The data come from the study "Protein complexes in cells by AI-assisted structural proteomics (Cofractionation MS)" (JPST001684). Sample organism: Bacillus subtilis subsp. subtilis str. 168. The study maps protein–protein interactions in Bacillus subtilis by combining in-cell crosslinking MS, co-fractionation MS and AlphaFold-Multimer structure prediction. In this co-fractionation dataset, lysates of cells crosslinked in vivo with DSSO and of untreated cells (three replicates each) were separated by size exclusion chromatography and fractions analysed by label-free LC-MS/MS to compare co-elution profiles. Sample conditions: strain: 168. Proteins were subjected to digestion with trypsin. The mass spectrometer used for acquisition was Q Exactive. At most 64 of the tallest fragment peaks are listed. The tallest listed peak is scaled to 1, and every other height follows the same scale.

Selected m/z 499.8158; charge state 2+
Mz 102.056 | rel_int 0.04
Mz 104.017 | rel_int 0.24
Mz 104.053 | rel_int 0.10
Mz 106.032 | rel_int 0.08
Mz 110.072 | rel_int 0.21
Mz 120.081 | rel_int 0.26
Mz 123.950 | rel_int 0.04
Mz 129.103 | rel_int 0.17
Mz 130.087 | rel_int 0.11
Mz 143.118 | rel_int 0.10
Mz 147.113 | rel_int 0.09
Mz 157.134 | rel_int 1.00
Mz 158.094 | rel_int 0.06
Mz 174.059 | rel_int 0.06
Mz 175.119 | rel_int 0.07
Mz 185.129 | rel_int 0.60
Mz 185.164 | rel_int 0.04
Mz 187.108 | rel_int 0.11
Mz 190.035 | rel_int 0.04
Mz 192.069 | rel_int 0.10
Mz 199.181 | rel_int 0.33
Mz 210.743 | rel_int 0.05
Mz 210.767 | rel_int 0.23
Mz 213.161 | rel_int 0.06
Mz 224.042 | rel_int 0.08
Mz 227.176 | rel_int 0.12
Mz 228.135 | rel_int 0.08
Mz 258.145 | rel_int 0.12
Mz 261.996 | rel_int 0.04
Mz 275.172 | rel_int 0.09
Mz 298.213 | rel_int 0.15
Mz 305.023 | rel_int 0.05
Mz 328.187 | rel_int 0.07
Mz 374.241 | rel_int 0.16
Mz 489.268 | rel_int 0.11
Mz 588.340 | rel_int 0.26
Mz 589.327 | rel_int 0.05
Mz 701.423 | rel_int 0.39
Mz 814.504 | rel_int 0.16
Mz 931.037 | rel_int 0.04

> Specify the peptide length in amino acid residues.
9 residues long.

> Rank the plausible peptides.
ALIIVDVQK [0.99]

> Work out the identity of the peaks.
147.113	y1 +K
275.172	y2 +Q
374.241	y3 +V
489.268	y4 +D
588.340	y5 +V
701.423	y6 +I
814.504	y7 +I
185.129	b2 +AL
298.213	b3 +I
129.103	y1-H2O
130.087	y1-NH3
258.145	y2-NH3
157.134	a2
185.164	internal-IV-CO
199.181	internal-LI-CO
213.161	internal-IV
227.176	internal-LI
228.135	internal-VQ
328.187	internal-IVD

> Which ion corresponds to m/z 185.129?
At m/z 185.129 the ion is b2, which denotes the first 2 residues (AL), charge 1+.

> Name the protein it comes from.
Uncharacterized isochorismatase family protein YrdC (yrdC, O07081), residues 6 to 14.

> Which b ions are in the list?
b2 and b3.

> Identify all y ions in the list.
y1, y2, y3, y4, y5, y6 and y7.